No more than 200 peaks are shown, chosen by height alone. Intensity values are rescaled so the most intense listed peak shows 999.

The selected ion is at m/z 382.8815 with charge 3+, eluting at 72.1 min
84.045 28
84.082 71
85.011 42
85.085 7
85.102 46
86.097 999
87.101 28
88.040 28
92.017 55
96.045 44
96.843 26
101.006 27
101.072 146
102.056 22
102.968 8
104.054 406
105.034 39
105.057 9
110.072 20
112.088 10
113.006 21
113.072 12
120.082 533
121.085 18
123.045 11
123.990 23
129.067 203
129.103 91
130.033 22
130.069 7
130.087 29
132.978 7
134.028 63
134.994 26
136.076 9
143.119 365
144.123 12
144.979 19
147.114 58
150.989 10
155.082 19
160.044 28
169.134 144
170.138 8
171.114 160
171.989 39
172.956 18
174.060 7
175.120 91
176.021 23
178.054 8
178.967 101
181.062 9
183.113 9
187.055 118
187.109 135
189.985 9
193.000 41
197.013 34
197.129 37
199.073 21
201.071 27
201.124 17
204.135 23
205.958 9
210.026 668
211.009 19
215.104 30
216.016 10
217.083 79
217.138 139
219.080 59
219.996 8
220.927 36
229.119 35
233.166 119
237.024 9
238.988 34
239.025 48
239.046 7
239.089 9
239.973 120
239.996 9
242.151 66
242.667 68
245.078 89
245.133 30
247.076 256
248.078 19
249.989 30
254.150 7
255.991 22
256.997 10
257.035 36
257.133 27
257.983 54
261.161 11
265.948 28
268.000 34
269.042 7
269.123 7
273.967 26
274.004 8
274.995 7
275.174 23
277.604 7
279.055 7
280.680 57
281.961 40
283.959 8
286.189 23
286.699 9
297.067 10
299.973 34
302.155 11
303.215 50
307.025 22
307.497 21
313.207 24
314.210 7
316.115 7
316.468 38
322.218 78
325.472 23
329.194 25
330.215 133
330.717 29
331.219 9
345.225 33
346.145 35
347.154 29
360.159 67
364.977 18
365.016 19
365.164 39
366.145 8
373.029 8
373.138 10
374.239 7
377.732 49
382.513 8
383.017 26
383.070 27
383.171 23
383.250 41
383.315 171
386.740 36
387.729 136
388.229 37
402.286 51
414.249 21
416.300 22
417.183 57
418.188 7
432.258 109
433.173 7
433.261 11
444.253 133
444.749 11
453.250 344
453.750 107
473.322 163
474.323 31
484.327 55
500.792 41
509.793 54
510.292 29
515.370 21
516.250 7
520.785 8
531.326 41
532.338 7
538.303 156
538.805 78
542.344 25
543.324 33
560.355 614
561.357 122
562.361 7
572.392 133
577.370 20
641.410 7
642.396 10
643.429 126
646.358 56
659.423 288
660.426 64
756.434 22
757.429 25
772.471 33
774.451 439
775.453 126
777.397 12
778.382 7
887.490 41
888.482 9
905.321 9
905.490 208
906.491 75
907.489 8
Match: AGLMDVSGLRK, very high
Formula: C48H87N15O15S
Share of listed intensity explained: 56%
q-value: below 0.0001
Stretches of unproven order: none
Peak annotations: 147.11 y1+, 303.22 y2+, 416.30 y3+, 473.32 y4+, 560.36 y5+, 280.68 y5++, 659.42 y6+, 330.22 y6++, 774.45 y7+, 387.73 y7++, 905.49 y8+, 453.25 y8++, 509.79 y9++, 538.30 y10++, 129.07 b2+, 242.15 b3+, 129.10 y1-H2O+, 130.09 y1-NH3+, 286.19 y2-NH3+, 542.34 y5-H2O+, 543.32 y5-NH3+, 641.41 y6-H2O+, 642.40 y6-NH3+, 756.43 y7-H2O+, 757.43 y7-NH3+, 500.79 y9-H2O++, 101.07 a2+, 143.12 int(GL-CO), 171.11 int(GL), 187.11 int(VS), 215.10 int(DV), 217.14 int(LM-CO), 219.08 int(MD-CO), 245.13 int(LM), 247.08 int(MD), 302.16 int(GLM), 346.15 int(MDV), 360.16 int(LMD), 414.25 int(SGLR), 417.18 int(GLMD), 84.08 imm K-NH3, 86.10 imm L/I, 88.04 imm D, 104.05 imm M, 112.09 imm R-NH3, 85.09 imm K-NH3 13C, 87.10 imm L/I 13C, 105.06 imm M 13C, 130.07 b2+ 13C, 144.12 int(GL-CO) 13C, 248.08 int(MD) 13C, 330.72 y6++ 13C, 331.22 y6++ 13C2, 388.23 y7++ 13C, 418.19 int(GLMD) 13C, 453.75 y8++ 13C, 474.32 y4+ 13C, 510.29 y9++ 13C, 538.81 y10++ 13C, 561.36 y5+ 13C, 562.36 y5+ 13C2, 660.43 y6+ 13C, 775.45 y7+ 13C, 906.49 y8+ 13C, 907.49 y8+ 13C2
Further peaks fit a co-eluting peptide: FLDEAGLVKR/3 at m/z 383.22, with 175.12 y1+, 261.16 b2+, 402.29 y3+, 515.37 y4+, 572.39 y5+, 643.43 y6+, 772.47 y7+

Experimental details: Cleavage enzyme: trypsin. The instrument in this experiment was Q Exactive.